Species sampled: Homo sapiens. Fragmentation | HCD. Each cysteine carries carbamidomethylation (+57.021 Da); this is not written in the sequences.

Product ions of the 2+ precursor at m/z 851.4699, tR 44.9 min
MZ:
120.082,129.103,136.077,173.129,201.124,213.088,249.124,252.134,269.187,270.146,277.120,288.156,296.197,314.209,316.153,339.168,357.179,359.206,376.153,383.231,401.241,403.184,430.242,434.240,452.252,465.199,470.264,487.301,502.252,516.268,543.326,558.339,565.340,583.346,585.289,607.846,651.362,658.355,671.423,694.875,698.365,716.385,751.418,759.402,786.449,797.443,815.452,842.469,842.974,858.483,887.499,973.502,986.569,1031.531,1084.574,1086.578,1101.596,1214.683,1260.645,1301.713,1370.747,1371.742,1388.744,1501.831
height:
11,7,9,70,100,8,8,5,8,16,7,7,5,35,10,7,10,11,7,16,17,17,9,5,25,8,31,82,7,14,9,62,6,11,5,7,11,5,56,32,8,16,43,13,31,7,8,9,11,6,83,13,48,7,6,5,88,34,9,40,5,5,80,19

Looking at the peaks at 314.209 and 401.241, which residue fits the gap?
Gap: 87.032 | Match: serine (S) | Residue mass: 87.032

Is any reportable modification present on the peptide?
None.

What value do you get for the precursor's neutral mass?
1700.925 Da, from (m/z − 1.00728) × 2.

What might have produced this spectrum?
SIISSLDVTDIAPSRK, probability 0.99

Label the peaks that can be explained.
* 201.124 = b2
* 1101.596 = y10
* 887.499 = y8
* 487.301 = y4
* 1388.744 = y13
* 173.129 = a2
* 558.339 = y5
* 671.423 = y6
* 986.569 = y9
* 751.418 = y14^2+
* 1301.713 = y12
* 314.209 = b3
* 1214.683 = y11
* 694.875 = y13^2+
* 786.449 = y7
* 470.264 = b5-18
* 1501.831 = y14
* 403.184 = internal SSLD
* 401.241 = b4
* 270.146 = internal ISS-18
* 716.385 = b7
* 383.231 = b4-18
* 583.346 = b6-18
* 651.362 = y12^2+
* 842.974 = precursor-18^2+ isotope
* 316.153 = internal SLD
* 842.469 = precursor-18^2+
* 815.452 = b8
* 288.156 = internal ISS
* 797.443 = b8-18
* 1031.531 = b10
* 607.846 = y11^2+
* 129.103 = y1-18
* 1084.574 = y10-17
* 296.197 = b3-18